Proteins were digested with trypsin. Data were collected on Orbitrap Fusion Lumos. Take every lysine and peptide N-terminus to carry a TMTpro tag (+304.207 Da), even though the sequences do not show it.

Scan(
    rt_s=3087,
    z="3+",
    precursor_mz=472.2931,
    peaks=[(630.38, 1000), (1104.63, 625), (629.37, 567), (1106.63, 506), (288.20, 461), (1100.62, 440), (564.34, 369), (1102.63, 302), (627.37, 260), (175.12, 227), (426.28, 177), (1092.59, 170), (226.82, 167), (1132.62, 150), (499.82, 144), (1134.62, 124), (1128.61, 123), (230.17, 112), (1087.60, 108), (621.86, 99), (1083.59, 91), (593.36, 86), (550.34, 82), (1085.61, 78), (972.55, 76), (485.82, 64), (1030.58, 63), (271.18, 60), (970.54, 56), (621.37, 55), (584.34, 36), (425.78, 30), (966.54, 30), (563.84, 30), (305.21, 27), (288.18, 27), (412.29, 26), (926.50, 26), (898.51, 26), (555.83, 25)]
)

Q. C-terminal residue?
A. R (arginine).

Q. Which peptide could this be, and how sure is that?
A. GGKFELR
Match confidence: 95%
Competing matches: none close

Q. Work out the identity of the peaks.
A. 175.12 is y1, 288.20 is y2, 426.28 is b3++, 499.82 is b4++, 564.34 is b5++, 271.18 is y2-NH3, 305.21 is whole tag

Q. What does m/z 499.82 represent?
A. Identity of m/z 499.82: b4++ - the first 4 residues (GGKF), charge 2+.

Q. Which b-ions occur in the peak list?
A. b3, b4 and b5.

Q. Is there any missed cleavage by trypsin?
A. 1, C-terminal to K3.

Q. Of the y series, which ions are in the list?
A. y1 and y2.